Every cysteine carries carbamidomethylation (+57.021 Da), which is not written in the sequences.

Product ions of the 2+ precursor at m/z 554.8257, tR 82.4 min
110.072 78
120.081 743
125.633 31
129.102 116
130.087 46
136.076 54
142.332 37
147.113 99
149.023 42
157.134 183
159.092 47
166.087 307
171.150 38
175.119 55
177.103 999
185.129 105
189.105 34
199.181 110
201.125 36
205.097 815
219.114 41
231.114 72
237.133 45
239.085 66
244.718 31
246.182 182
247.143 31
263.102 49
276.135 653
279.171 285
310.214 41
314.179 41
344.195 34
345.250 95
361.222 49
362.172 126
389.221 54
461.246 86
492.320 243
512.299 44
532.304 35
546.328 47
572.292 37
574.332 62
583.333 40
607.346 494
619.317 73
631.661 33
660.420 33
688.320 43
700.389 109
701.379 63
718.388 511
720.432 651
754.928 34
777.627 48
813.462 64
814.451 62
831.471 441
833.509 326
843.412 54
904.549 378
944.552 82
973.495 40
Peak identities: 147.113 y_1+ | 246.182 y_2+ | 345.250 y_3+ | 492.320 y_4+ | 607.346 y_5+ | 720.432 y_6+ | 833.509 y_7+ | 904.549 y_8+ | 205.097 b_2+ | 276.135 b_3+ | 389.221 b_4+ | 129.102 y_1-H2O+ | 130.087 y_1-NH3+ | 177.103 a_2+ | 361.222 a_4+ | 157.134 internal AL-CO | 185.129 internal AL | 219.114 internal FA | 247.143 internal FV | 263.102 internal N(+0.98)F | 362.172 internal N(+0.98)FV | 120.081 imm F
Rank 1: GFALLN(+0.98)FVVK
Probability correct: 99%
PTMs: deamidation on N6 | Formula: C55H85N11O13 | Theoretical neutral mass: 1107.6328 Da | Precursor mass error: +3.6 ppm | Bond coverage: 8 of 9 | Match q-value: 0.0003 | Taxon: Mus musculus

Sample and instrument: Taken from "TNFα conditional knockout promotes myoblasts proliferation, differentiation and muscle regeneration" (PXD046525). Biological source: Mus musculus. The sample: material: primary myoblasts; genotype: floxed control (Tnf flox); time: 2 days differentiation; extract: cytoplasmic protein fraction. Proteolytic enzyme: trypsin. MS2 spectra: HCD, acquired on Orbitrap Exploris 480.